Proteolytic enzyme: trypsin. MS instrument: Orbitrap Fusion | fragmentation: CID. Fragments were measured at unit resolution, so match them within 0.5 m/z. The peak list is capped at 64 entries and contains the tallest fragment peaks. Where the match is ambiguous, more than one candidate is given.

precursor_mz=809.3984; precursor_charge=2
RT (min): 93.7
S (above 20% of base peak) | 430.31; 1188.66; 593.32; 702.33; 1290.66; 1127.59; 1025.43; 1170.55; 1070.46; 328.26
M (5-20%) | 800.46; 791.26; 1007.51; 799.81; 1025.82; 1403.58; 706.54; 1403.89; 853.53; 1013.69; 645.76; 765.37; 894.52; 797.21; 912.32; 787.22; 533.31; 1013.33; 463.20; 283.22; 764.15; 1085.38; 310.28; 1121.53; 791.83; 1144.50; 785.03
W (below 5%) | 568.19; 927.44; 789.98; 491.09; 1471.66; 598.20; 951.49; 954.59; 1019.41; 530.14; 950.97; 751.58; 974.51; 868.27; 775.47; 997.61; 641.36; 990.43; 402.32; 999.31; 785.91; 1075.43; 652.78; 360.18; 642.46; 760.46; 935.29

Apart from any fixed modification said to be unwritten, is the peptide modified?
Yes (carbamidomethylation on C7).

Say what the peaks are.
430.31	y4+
1188.66	b10+
593.32	y5+
702.33	y12++
1290.66	y11+
1127.59	y10+
1025.43	b9+
1170.55	b10-H2O+
1070.46	y9+
328.26	b3+
800.46	precursor-H2O++
1007.51	b9-H2O+
1403.58	y12+
706.54	y6+
853.53	y7+
1013.69	y8+
645.76	y11++
765.37	b7+
894.52	b8-H2O+
912.32	b8+
310.28	b3-H2O+
1471.66	b13+
997.61	a9+

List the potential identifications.
#1 TILYGGC[Carbamidomethyl]FIYPADK (99%)

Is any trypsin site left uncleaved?
None present.

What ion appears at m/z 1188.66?
Peak m/z 1188.66 -> b10+: the first 10 residues (TILYGGCFIY), charge 1+.

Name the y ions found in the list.
y4, y5, y6, y7, y8, y9, y10, y11 and y12.